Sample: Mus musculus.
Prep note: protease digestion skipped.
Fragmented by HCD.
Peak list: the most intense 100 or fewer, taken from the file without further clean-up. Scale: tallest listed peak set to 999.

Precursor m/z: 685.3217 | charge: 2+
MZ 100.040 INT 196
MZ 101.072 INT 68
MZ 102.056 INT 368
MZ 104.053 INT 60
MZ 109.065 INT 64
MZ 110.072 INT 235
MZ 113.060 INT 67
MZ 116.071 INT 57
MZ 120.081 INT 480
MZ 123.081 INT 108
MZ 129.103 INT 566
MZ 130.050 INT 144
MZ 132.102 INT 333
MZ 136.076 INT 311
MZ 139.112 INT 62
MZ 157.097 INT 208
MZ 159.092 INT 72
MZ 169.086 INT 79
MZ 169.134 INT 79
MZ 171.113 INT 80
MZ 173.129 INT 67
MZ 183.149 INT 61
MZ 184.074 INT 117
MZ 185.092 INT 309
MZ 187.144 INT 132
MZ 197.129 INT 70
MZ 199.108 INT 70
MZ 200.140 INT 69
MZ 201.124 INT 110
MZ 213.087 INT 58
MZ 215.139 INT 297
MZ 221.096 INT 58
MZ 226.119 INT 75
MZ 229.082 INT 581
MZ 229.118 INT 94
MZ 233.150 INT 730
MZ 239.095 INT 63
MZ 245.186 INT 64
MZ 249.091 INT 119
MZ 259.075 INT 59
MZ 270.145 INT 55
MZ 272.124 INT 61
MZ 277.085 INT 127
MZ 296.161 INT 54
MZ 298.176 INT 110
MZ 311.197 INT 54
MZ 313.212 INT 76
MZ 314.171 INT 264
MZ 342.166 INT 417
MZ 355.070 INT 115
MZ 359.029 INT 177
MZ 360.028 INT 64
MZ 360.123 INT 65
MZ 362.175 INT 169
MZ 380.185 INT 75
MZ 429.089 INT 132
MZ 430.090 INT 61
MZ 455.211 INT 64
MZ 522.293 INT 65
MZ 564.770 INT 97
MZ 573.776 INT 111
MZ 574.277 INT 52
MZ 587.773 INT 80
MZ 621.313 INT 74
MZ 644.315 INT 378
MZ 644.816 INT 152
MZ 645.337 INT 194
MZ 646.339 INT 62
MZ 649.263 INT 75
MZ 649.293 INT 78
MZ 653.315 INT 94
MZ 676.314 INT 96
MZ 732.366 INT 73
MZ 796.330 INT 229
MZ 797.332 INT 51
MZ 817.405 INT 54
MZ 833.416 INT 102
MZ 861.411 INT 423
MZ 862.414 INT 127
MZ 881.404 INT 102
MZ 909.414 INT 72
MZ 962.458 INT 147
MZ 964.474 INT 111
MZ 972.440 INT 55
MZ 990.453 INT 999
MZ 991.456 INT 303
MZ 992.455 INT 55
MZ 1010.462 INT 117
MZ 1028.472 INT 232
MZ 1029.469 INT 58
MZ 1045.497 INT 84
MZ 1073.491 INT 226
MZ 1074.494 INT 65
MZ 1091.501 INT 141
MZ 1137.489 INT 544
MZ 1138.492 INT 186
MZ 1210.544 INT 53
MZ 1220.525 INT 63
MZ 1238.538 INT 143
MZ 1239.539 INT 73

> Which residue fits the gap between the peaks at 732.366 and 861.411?
Observed difference: 129.045. Matching residue: glutamate (E). Residue mass: 129.043.

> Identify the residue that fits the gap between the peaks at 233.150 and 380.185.
With a residue mass of 147.035, methionine (M) with oxidation matches the gap of 147.035.

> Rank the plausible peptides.
(+42.01)-GELFRSEEM(+15.99)TL (prob. 99%)

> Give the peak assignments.
100.040 = b1; 102.056 = imm. E; 104.053 = imm. M; 120.081 = imm. F; 132.102 = y1; 215.139 = y2-18; 221.096 = internal-M(+15.99)T-28; 229.082 = b2; 233.150 = y2; 249.091 = internal-M(+15.99)T; 259.075 = internal-EM(+15.99)-18; 277.085 = internal-EM(+15.99); 314.171 = a3; 342.166 = b3; 362.175 = y3-18; 380.185 = y3; 645.337 = b5; 646.339 = b5 13C; 676.314 = precursor-18^2+; 732.366 = b6; 817.405 = y7-64; 833.416 = a7; 861.411 = b7; 862.414 = b7 13C; 881.404 = y7; 962.458 = a8; 964.474 = y8-64; 972.440 = b8-18; 990.453 = b8; 991.456 = b8 13C; 992.455 = b8 13C2; 1010.462 = y8-18; 1028.472 = y8; 1029.469 = y8 13C; 1073.491 = b9-64; 1074.494 = b9-64 13C; 1137.489 = b9; 1138.492 = b9 13C; 1210.544 = a10; 1220.525 = b10-18; 1238.538 = b10; 1239.539 = b10 13C

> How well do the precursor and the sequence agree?
Taking 685.3188 as the calculated m/z, the error equals +4.2 ppm.

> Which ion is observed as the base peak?
The peak at m/z 990.453 is the ion b8, which here means the first 8 residues (GELFRSEE), charge 1+.

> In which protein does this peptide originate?
V-type proton ATPase 116 kDa subunit a 1 (Atp6v0a1, Q9Z1G4), residues 2 to 12.